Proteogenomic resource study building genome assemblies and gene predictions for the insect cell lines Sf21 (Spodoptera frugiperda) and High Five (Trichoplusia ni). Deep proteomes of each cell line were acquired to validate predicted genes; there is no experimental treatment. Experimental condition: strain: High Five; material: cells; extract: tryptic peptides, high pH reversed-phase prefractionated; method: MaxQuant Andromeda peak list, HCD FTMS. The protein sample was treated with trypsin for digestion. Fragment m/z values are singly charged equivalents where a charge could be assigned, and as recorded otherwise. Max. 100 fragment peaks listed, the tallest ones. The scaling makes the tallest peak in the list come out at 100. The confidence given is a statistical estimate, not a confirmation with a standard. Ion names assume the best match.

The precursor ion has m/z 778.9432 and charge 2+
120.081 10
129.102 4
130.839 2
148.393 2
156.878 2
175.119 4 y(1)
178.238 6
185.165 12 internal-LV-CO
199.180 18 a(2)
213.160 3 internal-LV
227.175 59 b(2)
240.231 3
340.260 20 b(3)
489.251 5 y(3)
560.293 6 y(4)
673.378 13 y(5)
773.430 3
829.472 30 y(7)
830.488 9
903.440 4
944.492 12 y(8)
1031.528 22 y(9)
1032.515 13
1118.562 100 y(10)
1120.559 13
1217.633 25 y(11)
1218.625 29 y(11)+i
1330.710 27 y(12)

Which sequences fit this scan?
ILLVSSDGVLAQWR [confident]

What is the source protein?
Poxin isoform X1 (LOC118274833, A0A9R0DDC8, Spodoptera frugiperda), residues 133 to 146 (shared; other genes: 2).